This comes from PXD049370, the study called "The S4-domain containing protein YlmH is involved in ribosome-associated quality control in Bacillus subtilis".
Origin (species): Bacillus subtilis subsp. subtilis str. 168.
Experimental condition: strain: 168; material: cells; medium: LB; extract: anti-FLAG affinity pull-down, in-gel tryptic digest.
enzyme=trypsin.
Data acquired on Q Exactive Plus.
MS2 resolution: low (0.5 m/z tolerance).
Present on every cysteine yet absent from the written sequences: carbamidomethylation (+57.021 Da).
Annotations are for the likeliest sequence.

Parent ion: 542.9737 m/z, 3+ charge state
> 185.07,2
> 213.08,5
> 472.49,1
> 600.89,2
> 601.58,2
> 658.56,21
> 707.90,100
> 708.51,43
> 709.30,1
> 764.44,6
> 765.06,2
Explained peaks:
m/z 601.58: y5
m/z 658.56: y12²⁺
m/z 707.90: y13²⁺ +V
m/z 764.44: y14²⁺ +L
m/z 213.08: b2 +VL
m/z 185.07: a2
Proposed peptide: VLVDDEGAVKDVVIR [0.90]
Modifications: none | Elemental formula: C71H123N19O24 | Explained intensity: 73% | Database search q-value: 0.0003 | Protein's organism: Bacillus subtilis | Order not fixed by the main ion series: D4-K10, D11-R15